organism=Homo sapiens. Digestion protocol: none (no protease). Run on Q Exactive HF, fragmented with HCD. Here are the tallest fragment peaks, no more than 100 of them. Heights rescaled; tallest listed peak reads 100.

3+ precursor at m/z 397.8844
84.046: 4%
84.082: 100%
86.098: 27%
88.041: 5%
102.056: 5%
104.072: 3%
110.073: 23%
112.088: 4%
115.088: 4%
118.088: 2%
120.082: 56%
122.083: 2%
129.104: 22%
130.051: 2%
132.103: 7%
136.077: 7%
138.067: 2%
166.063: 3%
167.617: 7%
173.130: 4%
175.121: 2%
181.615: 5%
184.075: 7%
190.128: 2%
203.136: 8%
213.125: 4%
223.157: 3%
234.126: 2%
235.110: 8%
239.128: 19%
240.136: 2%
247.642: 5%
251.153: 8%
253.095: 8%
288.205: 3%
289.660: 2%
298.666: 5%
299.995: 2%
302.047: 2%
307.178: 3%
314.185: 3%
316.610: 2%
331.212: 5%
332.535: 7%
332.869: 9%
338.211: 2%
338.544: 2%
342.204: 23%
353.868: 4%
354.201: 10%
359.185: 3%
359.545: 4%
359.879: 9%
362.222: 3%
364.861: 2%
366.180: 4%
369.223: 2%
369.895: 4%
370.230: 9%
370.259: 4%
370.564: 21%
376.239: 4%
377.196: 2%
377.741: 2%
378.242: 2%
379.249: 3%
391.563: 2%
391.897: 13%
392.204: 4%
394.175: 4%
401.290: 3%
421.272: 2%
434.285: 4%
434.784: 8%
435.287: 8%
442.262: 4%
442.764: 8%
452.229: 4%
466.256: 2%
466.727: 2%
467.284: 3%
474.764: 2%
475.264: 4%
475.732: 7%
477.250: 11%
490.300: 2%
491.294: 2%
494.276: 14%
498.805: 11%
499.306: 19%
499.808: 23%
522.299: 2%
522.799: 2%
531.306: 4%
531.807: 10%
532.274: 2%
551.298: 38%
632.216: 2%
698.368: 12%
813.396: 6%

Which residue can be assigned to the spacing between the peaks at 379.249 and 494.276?
The step is 115.027; aspartate (D) has residue mass 115.027 and matches it.

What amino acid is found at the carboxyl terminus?
V (valine).

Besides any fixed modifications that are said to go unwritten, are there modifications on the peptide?
No, none to report.

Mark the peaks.
118.088 y1 +V
331.212 y3 +RG
551.298 y5 +GY
813.396 y7 +DF
475.732 y8++ +H
532.274 y9++ +L
379.249 b3 +KLH
190.128 b3++
494.276 b4 +D
247.642 b4++
698.368 b6 +FG
314.185 y3-NH3
466.727 y8-H2O++
362.222 b3-NH3
181.615 b3-NH3++
477.250 b4-NH3
239.128 b4-NH3++
392.204 precursor-NH3+++
366.180 int(LHD)
377.196 int(GYR)
84.082 immonium K-NH3
86.098 immonium L/I
88.041 immonium D
110.073 immonium H
112.088 immonium R-NH3
120.082 immonium F
136.077 immonium Y

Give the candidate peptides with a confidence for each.
1. KLHDFGYRGV, probability 99%

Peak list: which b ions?
b3, b4 and b6.

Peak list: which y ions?
y1, y3, y5, y7, y8 and y9.

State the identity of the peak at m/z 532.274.
Peak at m/z 532.274, assigned y9++: the last 9 residues (LHDFGYRGV), charge 2+.